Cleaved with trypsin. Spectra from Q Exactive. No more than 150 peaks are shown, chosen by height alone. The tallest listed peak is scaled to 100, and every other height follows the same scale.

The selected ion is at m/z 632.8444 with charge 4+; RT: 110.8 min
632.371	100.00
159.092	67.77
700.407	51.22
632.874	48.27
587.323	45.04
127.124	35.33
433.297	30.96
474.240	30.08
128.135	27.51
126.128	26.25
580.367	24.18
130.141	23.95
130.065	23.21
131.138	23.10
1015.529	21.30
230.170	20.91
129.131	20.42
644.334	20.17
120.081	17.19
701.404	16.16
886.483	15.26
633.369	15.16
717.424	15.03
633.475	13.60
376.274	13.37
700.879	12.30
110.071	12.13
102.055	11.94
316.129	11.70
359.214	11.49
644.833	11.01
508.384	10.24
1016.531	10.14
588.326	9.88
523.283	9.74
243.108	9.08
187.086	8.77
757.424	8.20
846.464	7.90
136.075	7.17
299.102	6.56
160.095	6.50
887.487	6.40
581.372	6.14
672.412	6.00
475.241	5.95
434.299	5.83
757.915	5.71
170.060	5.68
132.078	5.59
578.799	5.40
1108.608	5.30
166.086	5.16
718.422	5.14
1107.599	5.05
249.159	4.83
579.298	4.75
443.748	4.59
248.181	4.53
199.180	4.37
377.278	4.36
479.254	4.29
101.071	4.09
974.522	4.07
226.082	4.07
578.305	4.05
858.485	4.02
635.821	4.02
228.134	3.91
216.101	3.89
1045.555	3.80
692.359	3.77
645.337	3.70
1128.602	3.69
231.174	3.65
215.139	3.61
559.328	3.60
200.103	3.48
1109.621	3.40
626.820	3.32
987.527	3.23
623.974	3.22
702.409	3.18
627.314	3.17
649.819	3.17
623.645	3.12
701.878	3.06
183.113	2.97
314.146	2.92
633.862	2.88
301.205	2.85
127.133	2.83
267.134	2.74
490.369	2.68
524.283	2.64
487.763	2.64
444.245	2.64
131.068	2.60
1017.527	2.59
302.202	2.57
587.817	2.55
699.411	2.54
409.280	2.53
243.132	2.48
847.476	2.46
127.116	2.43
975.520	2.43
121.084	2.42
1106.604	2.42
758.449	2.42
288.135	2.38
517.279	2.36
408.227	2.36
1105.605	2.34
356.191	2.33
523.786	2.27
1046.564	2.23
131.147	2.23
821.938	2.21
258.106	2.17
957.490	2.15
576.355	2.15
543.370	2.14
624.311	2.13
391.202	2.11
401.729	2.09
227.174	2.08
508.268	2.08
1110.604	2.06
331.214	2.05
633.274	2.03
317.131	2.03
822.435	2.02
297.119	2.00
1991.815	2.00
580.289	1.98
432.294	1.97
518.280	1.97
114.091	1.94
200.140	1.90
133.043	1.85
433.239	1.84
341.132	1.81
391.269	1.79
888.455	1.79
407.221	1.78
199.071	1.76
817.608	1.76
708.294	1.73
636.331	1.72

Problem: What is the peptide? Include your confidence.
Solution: [TMT6plex]-EDLIWELLNQAQEHFGK[TMT6plex]
Confidence: 0.99
Close rivals: none close

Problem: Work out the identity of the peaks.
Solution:
immonium W 159.09
b4 700.41
b3 587.32
reporter 127.12
y2 433.30
b2 474.24
reporter 128.14
reporter 126.13
y3 580.37
reporter 130.14
reporter 131.14
b6 1015.53
tag ion 230.17
reporter 129.13
y9^2 644.33
immonium F 120.08
b5 886.48
y4 717.42
y1 376.27
y10^2 700.88
immonium H 110.07
immonium E 102.06
internal-WE 316.13
b1 359.21
y9^2+i 644.83
b6+i 1016.53
b3+i 588.33
y7^2 523.28
internal-NQ 243.11
y11^2 757.42
y5 846.46
immonium W+i 160.10
b5+i 887.49
y3+i 581.37
a4 672.41
b2+i 475.24
y2+i 434.30
y8-NH3^2 578.80
y4+i 718.42
y8-NH3^2+i 579.30
internal-LI-CO 199.18
y1+i 377.28
y6-NH3^2 479.25
immonium Q 101.07
y6 974.52
y8-H2O^2 578.31
a5 858.49
y9-NH3^2 635.82
internal-LN 228.13
y7 1045.56
y10-NH3^2 692.36
y9^2+2i 645.34
b7 1128.60
tag ion+i 231.17
internal-EL-CO 215.14
a3 559.33
internal-QA 200.10
a6 987.53
internal-NQA 314.15
reporter 127.13
y7^2+2i 524.28
y6^2 487.76
b6+2i 1017.53
y4-H2O 699.41
internal-EL 243.13
y6+i 975.52
immonium F+i 121.08
internal-WE-CO 288.14
internal-LNQ 356.19
y7^2+i 523.79
y7+i 1046.56
reporter 131.15
y12^2 821.94
internal-QE 258.11
y6-NH3 957.49
internal-LI 227.17
b7-H2O 1110.60
a1 331.21
internal-WE+i 317.13
y12^2+i 822.44
internal-LN-CO 200.14

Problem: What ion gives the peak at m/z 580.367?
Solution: m/z 580.367 represents y3, namely the last 3 residues (FGK), charge 1+.